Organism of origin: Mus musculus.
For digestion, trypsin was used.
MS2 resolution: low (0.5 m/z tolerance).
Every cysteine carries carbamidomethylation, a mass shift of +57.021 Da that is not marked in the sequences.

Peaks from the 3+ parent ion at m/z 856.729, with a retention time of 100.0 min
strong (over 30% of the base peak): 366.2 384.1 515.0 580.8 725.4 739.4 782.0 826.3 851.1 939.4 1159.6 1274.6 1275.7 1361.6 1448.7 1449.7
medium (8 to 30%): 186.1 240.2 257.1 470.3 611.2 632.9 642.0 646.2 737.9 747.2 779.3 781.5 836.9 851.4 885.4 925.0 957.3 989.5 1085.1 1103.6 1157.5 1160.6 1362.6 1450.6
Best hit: QGASGMCTTLISSN(deam)GYLSKEYSGR (prob. 70%)
Precursor neutral mass: 2567.165 Da
Labelled peaks: 186.1 [b2+], 257.1 [b3+], 470.3 [y8++], 611.2 [y5+], 739.4 [y6+], 781.5 [y14++], 826.3 [y7+], 851.1 [precursor-H2O+++], 939.4 [y8+ or y17++], 989.5 [b10-H2O+], 1103.6 [b11-NH3+], 1159.6 [y10+], 1160.6 [y10+ M+1], 1274.6 [y11+], 1361.6 [y12+], 1362.6 [y12+ M+1], 1448.7 [y13+]